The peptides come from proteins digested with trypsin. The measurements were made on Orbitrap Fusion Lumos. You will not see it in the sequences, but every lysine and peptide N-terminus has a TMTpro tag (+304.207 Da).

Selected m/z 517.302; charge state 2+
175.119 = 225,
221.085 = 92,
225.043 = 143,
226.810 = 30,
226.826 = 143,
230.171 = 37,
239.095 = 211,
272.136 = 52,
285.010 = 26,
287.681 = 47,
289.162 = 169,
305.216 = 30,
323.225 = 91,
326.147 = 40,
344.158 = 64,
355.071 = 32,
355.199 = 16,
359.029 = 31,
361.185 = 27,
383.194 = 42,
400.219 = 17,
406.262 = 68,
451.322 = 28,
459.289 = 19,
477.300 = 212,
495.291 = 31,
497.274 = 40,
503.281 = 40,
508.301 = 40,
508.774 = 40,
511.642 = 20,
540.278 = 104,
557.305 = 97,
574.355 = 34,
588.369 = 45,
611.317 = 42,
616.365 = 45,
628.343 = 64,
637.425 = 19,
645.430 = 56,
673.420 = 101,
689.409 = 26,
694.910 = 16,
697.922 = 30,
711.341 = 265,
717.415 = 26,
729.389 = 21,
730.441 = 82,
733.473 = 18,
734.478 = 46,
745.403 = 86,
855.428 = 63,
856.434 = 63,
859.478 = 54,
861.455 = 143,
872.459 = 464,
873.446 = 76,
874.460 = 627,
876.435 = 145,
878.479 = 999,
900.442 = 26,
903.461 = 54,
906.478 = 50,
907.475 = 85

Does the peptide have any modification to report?
No reportable modification.

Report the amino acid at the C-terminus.
Arginine, written R.

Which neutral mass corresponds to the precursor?
A neutral mass of 1032.589 Da follows from (m/z − 1.00728) × 2.

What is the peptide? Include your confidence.
TAPVGER, 0.99

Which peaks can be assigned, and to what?
175.119 y1; 305.216 whole tag; 344.158 y3-NH3; 361.185 y3; 406.262 b1; 459.289 b2-H2O; 477.300 b2; 508.301 parent-H2O++; 540.278 y5-NH3; 557.305 y5; 574.355 b3; 611.317 y6-NH3; 628.343 y6; 645.430 a4; 673.420 b4; 730.441 b5; 859.478 b6